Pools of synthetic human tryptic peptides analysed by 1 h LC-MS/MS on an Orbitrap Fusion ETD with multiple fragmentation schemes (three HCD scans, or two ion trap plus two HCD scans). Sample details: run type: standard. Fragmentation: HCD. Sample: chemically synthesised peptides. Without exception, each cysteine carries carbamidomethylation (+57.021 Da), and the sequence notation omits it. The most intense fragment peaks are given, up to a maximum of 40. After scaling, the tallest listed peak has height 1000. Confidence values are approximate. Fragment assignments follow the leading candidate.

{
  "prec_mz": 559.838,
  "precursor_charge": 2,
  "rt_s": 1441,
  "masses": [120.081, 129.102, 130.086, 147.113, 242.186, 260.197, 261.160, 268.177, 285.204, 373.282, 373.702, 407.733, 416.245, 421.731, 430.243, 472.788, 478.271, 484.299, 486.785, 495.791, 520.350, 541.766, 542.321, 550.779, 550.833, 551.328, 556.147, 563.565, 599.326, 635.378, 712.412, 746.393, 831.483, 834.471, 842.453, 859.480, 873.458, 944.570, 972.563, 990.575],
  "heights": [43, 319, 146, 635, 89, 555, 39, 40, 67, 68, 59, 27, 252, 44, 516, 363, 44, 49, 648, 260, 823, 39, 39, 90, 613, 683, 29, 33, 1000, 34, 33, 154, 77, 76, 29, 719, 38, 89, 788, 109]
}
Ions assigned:
147.11  y(1)
260.20  y(2)
373.28  y(3)
520.35  y(4)
635.38  y(5)
834.47  y(7)
990.58  y(8)
495.79  y(8) 2+
285.20  b(2)
484.30  b(4)
599.33  b(5)
746.39  b(6)
373.70  b(6) 2+
859.48  b(7)
430.24  b(7) 2+
972.56  b(8)
486.79  b(8) 2+
129.10  y(1)-H2O
130.09  y(1)-NH3
242.19  y(2)-H2O
268.18  b(2)-NH3
842.45  b(7)-NH3
421.73  b(7)-NH3 2+
478.27  b(8)-NH3 2+
831.48  a(7)
944.57  a(8)
550.83  p-H2O 2+
551.33  p-NH3 2+
261.16  int. FL
120.08  Imm-F
Sequences that fit:
  KRAQDFLLK (firm, 99%)
Modified residues: none
Chemical formula: C51H87N15O13
Matched intensity: 90%
Bond coverage: 7 of 8
Precursor neutral mass: 1117.661 Da
Residues the ladder does not order: A3-Q4